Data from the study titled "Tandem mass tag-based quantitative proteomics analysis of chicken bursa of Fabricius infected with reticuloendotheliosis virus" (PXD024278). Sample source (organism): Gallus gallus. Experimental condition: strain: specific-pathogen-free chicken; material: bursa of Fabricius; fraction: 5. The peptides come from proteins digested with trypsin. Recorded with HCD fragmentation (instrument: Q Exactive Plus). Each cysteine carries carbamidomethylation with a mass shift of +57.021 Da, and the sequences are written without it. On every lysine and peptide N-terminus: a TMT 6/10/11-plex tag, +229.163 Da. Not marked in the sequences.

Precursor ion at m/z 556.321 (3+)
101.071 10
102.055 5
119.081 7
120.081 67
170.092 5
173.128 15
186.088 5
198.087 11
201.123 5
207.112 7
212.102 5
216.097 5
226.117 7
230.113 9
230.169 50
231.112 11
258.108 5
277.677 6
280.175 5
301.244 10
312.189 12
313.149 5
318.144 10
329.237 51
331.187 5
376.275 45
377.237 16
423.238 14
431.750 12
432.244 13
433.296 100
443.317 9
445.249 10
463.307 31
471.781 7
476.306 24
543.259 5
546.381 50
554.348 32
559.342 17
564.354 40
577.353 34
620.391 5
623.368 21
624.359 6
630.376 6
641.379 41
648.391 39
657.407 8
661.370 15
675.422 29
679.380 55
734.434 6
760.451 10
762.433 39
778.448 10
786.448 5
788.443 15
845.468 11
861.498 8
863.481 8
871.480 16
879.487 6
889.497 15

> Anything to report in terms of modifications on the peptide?
No, there is none to report.

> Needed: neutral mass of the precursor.
A neutral mass of 1665.941 Da follows from (m/z − 1.00728) × 3.

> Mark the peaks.
376.275 y1 +K, 463.307 y2 +S, 564.354 y3 +T, 679.380 y4 +D, 778.448 y5 +V, 879.487 y6 +T, 329.237 b1 +V, 554.348 b3 +PQ, 641.379 b4 +S, 788.443 b5 +F, 889.497 b6 +T, 661.370 y4-18, 331.187 y4-18^2, 623.368 b4-18, 624.359 b4-17, 871.480 b6-18, 301.244 a1, 760.451 a5, 861.498 a6, 173.128 internal TV-28, 198.087 internal QS-18, 201.123 internal TV, 216.097 internal QS, 226.117 internal PQ, 313.149 internal PQS, 101.071 imm Q, 120.081 imm F, 230.169 whole tag

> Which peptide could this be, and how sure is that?
VPQSFTVDTSK
How sure: very strong, 99%
Close rivals: none in contention

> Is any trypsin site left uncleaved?
None present.